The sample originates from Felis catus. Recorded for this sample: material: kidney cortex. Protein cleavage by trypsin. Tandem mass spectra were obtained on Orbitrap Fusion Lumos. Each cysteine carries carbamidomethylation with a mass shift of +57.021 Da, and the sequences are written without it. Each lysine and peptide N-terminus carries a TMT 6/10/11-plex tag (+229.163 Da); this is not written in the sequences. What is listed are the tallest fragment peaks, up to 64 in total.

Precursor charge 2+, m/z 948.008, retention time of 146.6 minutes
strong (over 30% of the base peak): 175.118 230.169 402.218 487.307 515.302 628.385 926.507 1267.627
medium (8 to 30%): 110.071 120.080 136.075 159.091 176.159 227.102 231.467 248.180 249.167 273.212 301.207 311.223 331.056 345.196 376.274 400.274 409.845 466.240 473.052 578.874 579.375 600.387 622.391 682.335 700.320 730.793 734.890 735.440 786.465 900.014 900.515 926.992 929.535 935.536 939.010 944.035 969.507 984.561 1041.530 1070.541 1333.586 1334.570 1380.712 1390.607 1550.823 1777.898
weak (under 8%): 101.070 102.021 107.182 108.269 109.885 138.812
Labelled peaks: 175.118 [y1 +R], 466.240 [y4 +GYA], 926.507 [y8], 1041.530 [y9 +D], 1267.627 [y11 +PE], 1380.712 [y12 +L], 1550.823 [y14 +GL], 345.196 [b1 +D], 402.218 [b2 +G], 515.302 [b3 +L], 628.385 [b4 +L], 969.507 [b7 +PED], 487.307 [a3], 600.387 [a4], 939.010 [p-18^2], 227.102 [internal PE], 120.080 [Imm-F], 136.075 [Imm-Y], 230.169 [cleaved tag]
Sequences that fit:
1. DGLLPEDTFIVGYAR (0.99)
Elemental formula: C84[13C]4H136N19[15N]O26
Matched intensity: 57%
Bond coverage: 8 of 14
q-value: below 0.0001
From protein: Glucose-6-phosphate 1-dehydrogenase (G6PD, A0ABI7VT67)
Taxon: Felis catus